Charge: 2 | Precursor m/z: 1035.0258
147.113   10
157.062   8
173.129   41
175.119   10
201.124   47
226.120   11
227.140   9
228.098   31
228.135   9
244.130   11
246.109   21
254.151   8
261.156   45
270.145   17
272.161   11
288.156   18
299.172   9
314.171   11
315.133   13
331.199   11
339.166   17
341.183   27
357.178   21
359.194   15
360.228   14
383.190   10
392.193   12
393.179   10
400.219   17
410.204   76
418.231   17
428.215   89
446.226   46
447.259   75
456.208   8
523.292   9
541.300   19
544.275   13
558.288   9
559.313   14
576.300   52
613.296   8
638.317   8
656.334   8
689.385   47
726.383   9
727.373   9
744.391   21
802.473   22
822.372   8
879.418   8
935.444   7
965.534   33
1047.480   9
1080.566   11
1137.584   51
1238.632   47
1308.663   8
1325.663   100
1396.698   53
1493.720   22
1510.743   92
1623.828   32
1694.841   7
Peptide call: SLSSAINASTGN(deam)YLLESVNK 98%
Elemental formula: C88H145N23O34 | Backbone bonds with an ion: 17 of 19 | Protein: Plasminogen activator inhibitor 2 (SERPINB2, P05120) | Organism: Homo sapiens | Residues the ladder does not order: S1-L2, S4-A5
Assignments: 147.11 y1, 261.16 y2, 360.23 y3, 447.26 y4, 576.30 y5, 689.39 y6, 802.47 y7, 965.53 y8, 1080.57 y9, 1137.58 y10, 1238.63 y11, 1325.66 y12, 1396.70 y13, 1510.74 y14, 1623.83 y15, 201.12 b2, 288.16 b3, 446.23 b5, 559.31 b6, 744.39 b8, 244.13 y2-NH3, 558.29 y5-H2O, 270.15 b3-H2O, 357.18 b4-H2O, 428.22 b5-H2O, 541.30 b6-H2O, 726.38 b8-H2O, 173.13 a2, 418.23 a5, 228.10 internal SSA-H2O, 228.14 internal IN, 246.11 internal SSA, 254.15 internal SAI-H2O, 272.16 internal SAI, 299.17 internal AIN, 359.19 internal LSSA

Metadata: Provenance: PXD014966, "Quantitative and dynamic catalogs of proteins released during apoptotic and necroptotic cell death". The sample material stems from Homo sapiens. Recorded for this sample: time: 3 h; method: label-free. The sample was digested using trypsin. The method of fragmentation was HCD.